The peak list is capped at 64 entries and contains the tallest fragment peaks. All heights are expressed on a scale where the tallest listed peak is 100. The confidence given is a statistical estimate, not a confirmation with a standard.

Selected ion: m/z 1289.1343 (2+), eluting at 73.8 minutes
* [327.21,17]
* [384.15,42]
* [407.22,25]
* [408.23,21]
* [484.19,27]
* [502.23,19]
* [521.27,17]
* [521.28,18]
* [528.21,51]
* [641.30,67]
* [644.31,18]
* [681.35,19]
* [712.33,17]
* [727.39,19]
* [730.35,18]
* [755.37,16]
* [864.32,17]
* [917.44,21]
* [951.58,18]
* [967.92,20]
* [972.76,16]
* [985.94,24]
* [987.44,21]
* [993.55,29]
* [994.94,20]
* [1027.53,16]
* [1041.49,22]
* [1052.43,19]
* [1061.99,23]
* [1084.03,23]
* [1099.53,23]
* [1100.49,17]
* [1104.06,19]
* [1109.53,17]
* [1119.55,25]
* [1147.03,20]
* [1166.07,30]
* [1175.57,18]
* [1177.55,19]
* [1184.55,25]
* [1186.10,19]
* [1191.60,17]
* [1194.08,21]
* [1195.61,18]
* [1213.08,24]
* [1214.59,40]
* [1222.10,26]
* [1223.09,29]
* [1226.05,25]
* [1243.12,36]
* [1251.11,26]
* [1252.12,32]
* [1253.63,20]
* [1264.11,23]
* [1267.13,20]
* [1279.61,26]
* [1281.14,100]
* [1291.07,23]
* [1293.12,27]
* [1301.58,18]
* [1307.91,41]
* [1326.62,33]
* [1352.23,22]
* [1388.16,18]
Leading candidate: [+57.0215]-YYSGLIYTYSGLFC[+57.0215]VVINPYK, 0.40
Fragment matches: 407.22 y3; 521.27 y4; 384.15 b2; 528.21 b4; 641.30 b5; 917.44 b7

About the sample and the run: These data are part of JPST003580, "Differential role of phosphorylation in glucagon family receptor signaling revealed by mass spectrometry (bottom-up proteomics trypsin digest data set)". The sample was sourced from Homo sapiens. Recorded for this sample: strain: FreeStyle 293-F; material: cells; treatment: glucagon (1-29); dose: 1 µM; time: 10 min. For digestion, trypsin was used.